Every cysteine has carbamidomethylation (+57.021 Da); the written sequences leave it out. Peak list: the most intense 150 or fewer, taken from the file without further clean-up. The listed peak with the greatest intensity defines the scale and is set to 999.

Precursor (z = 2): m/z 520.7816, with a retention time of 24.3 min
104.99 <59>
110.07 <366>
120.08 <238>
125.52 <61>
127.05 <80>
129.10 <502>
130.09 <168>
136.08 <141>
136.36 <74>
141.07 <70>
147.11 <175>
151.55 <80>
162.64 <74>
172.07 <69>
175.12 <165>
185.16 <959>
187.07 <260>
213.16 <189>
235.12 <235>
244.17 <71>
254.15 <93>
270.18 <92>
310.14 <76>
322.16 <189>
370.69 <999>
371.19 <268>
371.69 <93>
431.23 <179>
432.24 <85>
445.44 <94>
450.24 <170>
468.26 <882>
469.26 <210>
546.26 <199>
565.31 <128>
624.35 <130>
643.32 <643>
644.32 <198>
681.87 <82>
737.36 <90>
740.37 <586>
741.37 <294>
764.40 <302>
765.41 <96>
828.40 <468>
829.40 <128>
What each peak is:
- 147.11: y1
- 468.26: y4
- 624.35: y6
- 828.40: y8
- 213.16: b2
- 270.18: b3
- 129.10: y1-H2O
- 130.09: y1-NH3
- 450.24: y4-H2O
- 185.16: a2
- 254.15: int(GVP)
- 110.07: immonium H
- 469.26: y4 M+1
- 829.40: y8 M+1
Suggested sequence: VIGM[Oxidation]GVPHSK (99%)
Molecular formula: C45H77N13O13S
Share of listed intensity explained: 42%
Cleavages seen: 5 of 9
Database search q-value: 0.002
From protein: Mitochondrial outer membrane protein SLC25A46 (SLC25A46, Q96AG3)
Protein positions: 247-256

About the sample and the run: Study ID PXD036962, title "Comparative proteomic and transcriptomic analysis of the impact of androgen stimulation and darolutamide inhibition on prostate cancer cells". The sample was prepared from Homo sapiens. The sample: strain: VCaP; material: prostate cancer cell line. The peptides result from digestion with trypsin. Run on Q Exactive Plus, fragmented with HCD.